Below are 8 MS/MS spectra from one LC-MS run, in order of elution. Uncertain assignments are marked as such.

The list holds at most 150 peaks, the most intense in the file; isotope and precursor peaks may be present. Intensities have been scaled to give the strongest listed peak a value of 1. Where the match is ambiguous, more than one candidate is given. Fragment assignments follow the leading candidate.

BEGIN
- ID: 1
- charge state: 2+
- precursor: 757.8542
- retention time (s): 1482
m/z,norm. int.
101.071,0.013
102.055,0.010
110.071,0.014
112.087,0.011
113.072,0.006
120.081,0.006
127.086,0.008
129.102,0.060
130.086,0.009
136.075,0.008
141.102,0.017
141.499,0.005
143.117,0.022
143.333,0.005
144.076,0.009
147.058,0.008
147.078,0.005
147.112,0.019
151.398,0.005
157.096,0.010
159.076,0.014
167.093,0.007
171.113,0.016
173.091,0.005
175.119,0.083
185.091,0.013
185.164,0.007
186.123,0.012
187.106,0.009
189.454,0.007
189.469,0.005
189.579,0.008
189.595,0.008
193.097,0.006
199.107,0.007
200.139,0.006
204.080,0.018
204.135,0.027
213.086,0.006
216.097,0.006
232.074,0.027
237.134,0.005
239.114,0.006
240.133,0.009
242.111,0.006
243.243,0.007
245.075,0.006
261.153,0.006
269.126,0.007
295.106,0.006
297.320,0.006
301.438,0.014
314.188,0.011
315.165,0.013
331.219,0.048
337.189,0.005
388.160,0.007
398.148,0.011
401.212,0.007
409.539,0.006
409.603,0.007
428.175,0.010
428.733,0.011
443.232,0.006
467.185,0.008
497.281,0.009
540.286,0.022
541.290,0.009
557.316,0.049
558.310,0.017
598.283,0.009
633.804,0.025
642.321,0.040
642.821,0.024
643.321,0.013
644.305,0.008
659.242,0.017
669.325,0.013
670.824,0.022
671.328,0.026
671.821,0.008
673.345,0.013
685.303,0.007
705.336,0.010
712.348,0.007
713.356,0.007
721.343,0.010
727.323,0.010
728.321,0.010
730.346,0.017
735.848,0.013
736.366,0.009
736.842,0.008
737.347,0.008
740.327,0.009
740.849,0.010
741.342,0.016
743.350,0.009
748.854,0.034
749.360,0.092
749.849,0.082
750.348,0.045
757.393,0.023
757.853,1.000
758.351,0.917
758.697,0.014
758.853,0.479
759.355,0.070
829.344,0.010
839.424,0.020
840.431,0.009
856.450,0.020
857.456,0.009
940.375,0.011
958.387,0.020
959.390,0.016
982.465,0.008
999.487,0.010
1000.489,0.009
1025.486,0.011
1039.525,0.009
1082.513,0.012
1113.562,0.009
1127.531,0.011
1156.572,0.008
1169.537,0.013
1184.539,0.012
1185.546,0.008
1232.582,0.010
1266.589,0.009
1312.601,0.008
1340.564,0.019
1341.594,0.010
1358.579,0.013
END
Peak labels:
102.06	immonium E
112.09	immonium R-NH3
147.06	a1
175.12	y1
204.08	a2
232.07	b2
242.11	internal GPS
314.19	y2-NH3
331.22	y2
398.15	b4-H2O
428.18	internal PSGGE
428.73	y7++
443.23	y3-NH3
540.29	y4-NH3
541.29	y4-NH3 isotope
557.32	y4
633.80	y12-NH3++
642.32	y12++
642.82	y12++ isotope
643.32	y12++ 2nd isotope
659.24	b7
669.33	y5-NH3
670.82	y13++
671.33	y13++ isotope
748.85	parent-H2O++
757.85	parent++
758.35	parent++ isotope
758.85	parent++ 2nd isotope
759.36	parent++ 3rd isotope
829.34	b9
839.42	y7-NH3
840.43	y7-NH3 isotope
856.45	y7
857.46	y7 isotope
940.38	b10-H2O
958.39	b10
959.39	b10 isotope
1025.49	y9-NH3
1082.51	y10-NH3
1169.54	y11-NH3
1266.59	y12-NH3
1340.56	b13
ID: [Carbamyl]-MGPSGGEGLEPERR
Confidence in the match: 0.85

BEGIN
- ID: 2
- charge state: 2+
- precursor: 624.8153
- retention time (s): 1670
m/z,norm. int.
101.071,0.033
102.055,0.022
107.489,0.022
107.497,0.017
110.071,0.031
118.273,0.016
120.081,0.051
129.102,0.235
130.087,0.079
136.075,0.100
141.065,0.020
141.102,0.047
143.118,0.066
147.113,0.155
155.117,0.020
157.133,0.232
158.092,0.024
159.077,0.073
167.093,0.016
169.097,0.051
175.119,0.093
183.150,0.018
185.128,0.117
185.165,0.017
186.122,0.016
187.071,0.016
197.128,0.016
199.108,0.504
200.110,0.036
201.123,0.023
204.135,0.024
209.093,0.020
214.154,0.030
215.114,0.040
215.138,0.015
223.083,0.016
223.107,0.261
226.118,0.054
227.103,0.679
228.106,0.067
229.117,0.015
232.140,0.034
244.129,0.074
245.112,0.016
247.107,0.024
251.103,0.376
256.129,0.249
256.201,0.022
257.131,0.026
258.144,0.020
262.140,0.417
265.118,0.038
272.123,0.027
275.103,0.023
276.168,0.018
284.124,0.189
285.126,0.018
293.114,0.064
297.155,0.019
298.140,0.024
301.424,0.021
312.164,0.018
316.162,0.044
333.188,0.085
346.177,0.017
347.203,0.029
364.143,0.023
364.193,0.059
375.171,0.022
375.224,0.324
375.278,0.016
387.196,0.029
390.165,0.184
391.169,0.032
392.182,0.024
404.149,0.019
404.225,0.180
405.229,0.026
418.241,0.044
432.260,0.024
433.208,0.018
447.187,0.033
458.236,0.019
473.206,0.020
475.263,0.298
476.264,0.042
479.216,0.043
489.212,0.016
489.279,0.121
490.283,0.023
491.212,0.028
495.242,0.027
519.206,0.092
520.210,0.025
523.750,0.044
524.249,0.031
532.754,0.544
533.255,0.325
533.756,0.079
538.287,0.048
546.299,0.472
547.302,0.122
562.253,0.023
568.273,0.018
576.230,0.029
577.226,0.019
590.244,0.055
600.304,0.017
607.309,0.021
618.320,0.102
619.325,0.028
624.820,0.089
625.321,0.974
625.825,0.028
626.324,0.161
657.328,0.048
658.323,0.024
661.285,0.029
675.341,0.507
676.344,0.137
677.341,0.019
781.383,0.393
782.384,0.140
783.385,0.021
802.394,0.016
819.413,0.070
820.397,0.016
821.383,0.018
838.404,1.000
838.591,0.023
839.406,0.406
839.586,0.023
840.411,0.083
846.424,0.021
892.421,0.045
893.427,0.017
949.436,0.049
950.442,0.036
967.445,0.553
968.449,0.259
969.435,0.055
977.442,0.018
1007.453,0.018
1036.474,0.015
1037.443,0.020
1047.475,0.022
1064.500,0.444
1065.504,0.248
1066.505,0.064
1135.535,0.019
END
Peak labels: nothing assigned
ID: unidentified

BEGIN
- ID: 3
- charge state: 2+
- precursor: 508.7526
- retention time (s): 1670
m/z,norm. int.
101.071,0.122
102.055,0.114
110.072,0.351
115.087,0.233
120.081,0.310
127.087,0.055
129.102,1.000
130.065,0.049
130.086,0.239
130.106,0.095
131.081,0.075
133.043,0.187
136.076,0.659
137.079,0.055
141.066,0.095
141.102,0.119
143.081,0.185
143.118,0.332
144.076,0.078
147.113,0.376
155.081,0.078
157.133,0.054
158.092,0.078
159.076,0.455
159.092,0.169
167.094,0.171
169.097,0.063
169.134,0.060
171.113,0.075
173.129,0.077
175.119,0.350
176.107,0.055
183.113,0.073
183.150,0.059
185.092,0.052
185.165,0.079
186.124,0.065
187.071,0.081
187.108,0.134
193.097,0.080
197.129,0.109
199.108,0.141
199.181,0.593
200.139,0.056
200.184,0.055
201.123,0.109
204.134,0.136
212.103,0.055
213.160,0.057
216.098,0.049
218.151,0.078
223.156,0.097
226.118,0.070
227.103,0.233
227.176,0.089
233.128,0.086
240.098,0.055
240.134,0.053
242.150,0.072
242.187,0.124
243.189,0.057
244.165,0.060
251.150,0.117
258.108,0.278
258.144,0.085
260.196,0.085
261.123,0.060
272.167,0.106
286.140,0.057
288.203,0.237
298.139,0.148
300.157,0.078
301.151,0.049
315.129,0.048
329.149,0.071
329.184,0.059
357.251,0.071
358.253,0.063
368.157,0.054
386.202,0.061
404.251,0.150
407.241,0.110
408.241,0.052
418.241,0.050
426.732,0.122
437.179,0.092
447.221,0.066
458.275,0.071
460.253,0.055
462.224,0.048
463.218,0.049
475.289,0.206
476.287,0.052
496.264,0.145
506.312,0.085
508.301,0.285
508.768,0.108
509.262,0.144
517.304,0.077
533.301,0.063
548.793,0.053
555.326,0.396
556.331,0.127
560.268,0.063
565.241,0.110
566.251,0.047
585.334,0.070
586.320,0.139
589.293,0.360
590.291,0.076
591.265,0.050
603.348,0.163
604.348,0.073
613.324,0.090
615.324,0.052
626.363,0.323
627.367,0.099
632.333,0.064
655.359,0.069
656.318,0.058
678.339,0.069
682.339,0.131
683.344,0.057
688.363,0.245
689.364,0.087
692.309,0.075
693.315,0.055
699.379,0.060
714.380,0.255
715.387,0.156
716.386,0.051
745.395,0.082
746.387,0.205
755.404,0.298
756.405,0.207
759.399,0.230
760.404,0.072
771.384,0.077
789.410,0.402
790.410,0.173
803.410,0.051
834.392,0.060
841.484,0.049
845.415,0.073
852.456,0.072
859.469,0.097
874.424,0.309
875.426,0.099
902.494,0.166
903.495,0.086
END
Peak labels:
115.09	a2
143.08	b2
158.09	y1-NH3
175.12	y1
240.10	b3-H2O
258.11	b3
288.20	y2
301.15	a4
329.15	b4
386.20	y3-NH3
589.29	y4
590.29	y4 isotope
688.36	y5
689.36	y5 isotope
759.40	y6
760.40	y6 isotope
874.42	y7
875.43	y7 isotope
ID: AADAVE[Carbamidomethyl]DLR
Confidence in the match: 0.60
Alternative assignments: AADAVED[Carbamidomethyl]LR (prob. 0.15)

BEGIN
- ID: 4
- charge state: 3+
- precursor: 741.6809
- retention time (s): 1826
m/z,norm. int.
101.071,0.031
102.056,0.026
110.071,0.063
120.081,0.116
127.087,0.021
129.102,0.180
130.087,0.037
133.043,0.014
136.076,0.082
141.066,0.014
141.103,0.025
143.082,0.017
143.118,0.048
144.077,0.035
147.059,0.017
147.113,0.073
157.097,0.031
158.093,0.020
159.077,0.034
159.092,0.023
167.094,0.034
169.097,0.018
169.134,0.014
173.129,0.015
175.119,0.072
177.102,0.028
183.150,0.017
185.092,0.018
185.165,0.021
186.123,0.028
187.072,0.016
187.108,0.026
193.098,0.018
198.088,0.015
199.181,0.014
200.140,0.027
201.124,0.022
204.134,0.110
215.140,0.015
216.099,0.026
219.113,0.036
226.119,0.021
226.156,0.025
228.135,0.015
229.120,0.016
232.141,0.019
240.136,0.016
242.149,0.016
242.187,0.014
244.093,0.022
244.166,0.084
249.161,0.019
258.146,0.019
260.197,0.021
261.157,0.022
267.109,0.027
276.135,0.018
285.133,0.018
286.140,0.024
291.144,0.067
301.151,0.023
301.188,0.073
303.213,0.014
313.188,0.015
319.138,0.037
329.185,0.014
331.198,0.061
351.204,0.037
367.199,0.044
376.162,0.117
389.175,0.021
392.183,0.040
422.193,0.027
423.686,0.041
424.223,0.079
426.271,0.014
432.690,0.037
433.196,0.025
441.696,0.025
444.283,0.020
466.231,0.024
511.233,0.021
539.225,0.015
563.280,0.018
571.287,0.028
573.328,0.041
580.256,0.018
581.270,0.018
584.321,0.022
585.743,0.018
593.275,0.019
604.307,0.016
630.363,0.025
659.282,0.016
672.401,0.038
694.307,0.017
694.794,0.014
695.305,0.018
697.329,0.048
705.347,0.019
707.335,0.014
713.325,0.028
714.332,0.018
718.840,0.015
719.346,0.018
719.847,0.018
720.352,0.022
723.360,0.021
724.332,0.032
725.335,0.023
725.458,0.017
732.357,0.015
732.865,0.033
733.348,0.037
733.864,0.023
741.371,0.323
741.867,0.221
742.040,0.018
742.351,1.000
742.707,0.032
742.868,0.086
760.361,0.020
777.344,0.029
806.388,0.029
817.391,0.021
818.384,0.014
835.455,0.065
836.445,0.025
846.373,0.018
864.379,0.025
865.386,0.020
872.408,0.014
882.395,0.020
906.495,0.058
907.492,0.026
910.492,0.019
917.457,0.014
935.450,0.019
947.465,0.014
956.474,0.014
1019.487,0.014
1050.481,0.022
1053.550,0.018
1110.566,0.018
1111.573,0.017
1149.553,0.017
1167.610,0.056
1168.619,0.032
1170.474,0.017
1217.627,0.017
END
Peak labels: nothing assigned
ID: unknown

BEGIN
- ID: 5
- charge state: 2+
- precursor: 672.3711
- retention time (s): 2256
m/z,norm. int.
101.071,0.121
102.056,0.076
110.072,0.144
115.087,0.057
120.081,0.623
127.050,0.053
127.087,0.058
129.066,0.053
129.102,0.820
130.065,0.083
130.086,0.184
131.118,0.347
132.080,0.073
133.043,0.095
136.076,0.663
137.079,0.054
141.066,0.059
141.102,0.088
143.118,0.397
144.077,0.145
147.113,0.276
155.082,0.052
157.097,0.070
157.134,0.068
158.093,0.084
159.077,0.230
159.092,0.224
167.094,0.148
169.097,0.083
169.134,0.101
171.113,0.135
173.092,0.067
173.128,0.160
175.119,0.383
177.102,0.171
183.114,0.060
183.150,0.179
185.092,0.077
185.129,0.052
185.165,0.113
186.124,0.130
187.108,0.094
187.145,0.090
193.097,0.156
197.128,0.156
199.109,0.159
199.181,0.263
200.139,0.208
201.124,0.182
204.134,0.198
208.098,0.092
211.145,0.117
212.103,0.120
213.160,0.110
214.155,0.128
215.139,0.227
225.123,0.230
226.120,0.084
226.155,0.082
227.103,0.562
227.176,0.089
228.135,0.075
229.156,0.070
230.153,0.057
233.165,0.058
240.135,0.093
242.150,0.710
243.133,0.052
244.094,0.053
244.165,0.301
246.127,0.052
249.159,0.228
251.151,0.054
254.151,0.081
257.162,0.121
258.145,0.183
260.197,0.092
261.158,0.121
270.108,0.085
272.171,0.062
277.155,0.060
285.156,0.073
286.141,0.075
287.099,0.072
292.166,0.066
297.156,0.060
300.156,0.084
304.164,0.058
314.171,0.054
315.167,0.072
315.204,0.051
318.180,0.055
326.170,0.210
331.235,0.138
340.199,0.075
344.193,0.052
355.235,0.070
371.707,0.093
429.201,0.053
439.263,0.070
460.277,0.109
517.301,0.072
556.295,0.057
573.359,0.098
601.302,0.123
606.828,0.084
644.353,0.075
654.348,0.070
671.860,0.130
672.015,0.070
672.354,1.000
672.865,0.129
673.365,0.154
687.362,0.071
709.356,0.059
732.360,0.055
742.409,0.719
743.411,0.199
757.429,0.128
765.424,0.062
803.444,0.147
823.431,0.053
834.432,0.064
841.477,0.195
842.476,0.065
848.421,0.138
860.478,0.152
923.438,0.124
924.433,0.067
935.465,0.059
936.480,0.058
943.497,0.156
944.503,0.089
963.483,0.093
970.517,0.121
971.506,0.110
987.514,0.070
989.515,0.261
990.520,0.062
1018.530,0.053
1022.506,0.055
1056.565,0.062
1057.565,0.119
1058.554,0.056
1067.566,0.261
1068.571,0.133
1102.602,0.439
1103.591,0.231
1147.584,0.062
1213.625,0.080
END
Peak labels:
101.07	immonium Q
102.06	immonium E
129.10	y1-H2O
130.09	y1-NH3
147.11	y1
214.16	a2
225.12	b2-NH3
242.15	b2
260.20	y2
314.17	internal IEA
331.24	y3
355.24	b3
371.71	y6-NH3++
429.20	internal E[Carbamidomethyl]IE
460.28	y4
573.36	y5
606.83	y10-H2O++
860.48	y7
971.51	y8-H2O
989.52	y8
990.52	y8 isotope
1102.60	y9
1213.63	y10-NH3
ID: LQLETE[Carbamidomethyl]IEALK
Confidence in the match: 0.45
Alternative assignments: LQLE[Carbamidomethyl]TEIEALK (prob. 0.25)

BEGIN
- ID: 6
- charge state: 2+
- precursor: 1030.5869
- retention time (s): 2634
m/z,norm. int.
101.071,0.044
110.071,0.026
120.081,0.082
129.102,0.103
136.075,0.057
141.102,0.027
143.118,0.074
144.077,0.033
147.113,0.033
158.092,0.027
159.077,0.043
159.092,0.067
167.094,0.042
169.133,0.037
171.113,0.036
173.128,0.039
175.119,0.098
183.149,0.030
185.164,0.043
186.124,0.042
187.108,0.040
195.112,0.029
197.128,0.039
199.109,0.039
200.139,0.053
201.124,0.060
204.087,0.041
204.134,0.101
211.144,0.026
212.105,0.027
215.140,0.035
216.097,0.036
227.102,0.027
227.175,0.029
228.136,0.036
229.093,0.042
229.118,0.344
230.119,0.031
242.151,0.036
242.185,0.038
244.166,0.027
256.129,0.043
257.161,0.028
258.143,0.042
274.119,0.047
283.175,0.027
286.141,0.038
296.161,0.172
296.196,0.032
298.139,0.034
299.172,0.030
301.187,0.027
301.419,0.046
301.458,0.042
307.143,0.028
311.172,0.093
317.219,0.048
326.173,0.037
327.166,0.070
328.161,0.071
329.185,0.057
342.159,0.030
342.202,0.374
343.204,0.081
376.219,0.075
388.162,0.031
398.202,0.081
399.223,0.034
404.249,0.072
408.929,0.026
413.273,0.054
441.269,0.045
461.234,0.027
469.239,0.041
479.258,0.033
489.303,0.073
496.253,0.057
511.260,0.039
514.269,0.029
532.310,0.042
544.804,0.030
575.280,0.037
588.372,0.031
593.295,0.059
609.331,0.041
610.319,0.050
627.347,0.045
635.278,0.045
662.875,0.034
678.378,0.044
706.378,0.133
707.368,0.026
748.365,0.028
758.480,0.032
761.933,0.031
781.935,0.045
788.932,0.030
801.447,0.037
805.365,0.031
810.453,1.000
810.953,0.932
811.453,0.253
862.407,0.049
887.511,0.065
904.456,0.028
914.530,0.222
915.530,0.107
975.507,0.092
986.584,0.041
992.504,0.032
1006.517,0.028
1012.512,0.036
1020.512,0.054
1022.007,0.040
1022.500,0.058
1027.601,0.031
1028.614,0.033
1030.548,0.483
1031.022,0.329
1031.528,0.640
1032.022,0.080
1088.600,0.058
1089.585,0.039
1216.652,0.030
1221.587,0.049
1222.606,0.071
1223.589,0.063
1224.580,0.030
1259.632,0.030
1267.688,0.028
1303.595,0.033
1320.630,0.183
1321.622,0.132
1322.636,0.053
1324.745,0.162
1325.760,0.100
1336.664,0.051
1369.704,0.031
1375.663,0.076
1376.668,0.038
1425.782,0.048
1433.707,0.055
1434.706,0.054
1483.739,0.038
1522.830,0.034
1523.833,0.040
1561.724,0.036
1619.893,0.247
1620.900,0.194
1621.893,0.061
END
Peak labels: nothing assigned
ID: unknown

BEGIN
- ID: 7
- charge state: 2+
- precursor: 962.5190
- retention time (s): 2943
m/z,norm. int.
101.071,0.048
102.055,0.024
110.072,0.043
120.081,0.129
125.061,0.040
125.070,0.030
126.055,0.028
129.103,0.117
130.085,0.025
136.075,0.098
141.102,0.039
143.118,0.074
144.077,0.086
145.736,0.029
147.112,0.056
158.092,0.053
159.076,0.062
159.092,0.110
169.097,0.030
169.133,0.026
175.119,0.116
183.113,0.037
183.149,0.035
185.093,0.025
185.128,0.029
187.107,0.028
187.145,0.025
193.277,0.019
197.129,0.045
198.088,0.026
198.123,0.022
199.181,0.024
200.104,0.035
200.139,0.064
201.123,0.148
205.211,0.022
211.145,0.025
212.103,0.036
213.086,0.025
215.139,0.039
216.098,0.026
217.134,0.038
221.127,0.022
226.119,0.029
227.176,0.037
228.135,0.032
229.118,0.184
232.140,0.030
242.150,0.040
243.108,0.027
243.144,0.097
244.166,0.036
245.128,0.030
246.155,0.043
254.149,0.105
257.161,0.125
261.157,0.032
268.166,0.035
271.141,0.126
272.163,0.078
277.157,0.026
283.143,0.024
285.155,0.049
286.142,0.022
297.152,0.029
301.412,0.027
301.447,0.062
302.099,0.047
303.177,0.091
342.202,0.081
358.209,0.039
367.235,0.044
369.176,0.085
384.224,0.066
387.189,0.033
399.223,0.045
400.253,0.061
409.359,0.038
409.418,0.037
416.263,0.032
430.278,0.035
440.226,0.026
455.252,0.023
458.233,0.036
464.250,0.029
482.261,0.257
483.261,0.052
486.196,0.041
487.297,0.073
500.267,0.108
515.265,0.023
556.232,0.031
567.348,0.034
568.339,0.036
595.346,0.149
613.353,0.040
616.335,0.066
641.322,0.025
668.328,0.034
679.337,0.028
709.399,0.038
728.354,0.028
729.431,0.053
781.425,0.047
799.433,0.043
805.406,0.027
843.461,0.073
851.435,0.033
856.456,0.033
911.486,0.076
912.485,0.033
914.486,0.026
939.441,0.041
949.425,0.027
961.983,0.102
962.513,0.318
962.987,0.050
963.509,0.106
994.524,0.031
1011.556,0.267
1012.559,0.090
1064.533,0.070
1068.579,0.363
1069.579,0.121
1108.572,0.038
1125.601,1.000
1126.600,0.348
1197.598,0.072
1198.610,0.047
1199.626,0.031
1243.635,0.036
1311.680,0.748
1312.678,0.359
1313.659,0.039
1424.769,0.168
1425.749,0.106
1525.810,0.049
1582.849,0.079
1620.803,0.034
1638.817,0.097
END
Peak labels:
141.10	internal PA-CO
158.09	y1-NH3
159.08	internal GT
159.09	immonium W
169.10	internal PA
175.12	y1
185.13	internal AI
187.15	internal TL-CO
197.13	internal TL-H2O
199.18	internal LL-CO
200.14	internal NL-CO
201.12	a2
212.10	internal GGP
215.14	internal TL
226.12	internal GPA
227.18	internal LL
228.14	internal NL
229.12	b2
246.16	y2
342.20	b3
399.22	b4
430.28	y4
482.26	b5-H2O
483.26	b5-H2O isotope
500.27	b5
595.35	b6-H2O
613.35	b6
616.34	y5
729.43	y6
781.43	b7-H2O
799.43	b7
843.46	y7
856.46	b8
962.51	parent++
994.52	y9-NH3
1011.56	y9
1012.56	y9 isotope
1068.58	y10
1069.58	y10 isotope
1108.57	y11-NH3
1125.60	y11
1126.60	y11 isotope
1311.68	y12
1312.68	y12 isotope
1424.77	y13
1525.81	y14
ID: DLLGTLWGGPANLE[Carbamidomethyl]AIAR
Confidence in the match: 0.30

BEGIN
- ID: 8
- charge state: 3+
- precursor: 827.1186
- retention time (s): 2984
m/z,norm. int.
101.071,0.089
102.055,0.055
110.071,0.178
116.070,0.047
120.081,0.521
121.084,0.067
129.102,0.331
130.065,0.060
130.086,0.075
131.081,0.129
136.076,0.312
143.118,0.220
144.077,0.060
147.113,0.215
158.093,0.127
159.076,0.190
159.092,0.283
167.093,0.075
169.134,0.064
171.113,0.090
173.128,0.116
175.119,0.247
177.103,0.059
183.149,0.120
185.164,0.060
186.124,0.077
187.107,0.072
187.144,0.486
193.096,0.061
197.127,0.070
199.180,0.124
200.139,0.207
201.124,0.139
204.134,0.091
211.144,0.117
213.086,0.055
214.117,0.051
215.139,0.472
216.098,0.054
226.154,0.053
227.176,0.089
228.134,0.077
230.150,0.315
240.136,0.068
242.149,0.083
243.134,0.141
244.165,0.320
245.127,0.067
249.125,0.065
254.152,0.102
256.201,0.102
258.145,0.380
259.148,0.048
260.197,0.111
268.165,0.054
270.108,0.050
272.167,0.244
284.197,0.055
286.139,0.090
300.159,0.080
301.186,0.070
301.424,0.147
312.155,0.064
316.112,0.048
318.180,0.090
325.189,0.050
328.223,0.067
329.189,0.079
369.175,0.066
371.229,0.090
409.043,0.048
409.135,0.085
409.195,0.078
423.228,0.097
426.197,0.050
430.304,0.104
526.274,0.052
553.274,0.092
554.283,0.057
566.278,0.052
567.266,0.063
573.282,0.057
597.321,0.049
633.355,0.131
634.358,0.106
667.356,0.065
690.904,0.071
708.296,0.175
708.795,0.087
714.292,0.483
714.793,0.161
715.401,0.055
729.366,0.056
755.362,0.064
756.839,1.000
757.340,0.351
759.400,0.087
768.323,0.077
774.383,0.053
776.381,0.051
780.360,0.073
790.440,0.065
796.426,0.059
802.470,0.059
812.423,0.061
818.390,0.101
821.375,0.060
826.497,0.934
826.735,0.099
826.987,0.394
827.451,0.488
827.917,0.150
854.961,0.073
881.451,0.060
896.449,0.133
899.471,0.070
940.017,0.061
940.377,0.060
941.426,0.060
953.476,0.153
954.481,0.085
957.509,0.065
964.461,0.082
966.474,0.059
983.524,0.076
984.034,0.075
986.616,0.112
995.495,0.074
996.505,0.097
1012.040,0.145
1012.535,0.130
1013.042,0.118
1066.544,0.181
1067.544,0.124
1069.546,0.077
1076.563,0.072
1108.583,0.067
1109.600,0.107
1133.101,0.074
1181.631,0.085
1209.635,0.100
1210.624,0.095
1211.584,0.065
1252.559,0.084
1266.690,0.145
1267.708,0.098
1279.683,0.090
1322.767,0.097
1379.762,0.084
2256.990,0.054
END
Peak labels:
102.06	immonium E
110.07	immonium H
158.09	y1-NH3
175.12	y1
187.14	a2
197.13	b2-H2O
215.14	b2
240.14	internal SGL-H2O
258.15	internal SGL
259.15	internal SGL isotope
272.17	y2
328.22	b3
759.40	y7
790.44	y14++
854.96	y15++
940.02	y17++
953.48	y8
954.48	y8 isotope
983.52	y18++
984.03	y18++ isotope
1012.04	y19++
1012.54	y19++ isotope
1013.04	y19++ 2nd isotope
1066.54	y9
1067.54	y9 isotope
1076.56	y20++
1133.10	y21++
1266.69	y11
1379.76	y12
ID: TLLEGSGLESILSIIH[Carbamidomethyl]SSLAEPR
Confidence in the match: 0.70

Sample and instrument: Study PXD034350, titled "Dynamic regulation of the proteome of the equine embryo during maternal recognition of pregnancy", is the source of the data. organism=Equus caballus. Digested with trypsin. How were the spectra acquired? On Q Exactive HF, using HCD.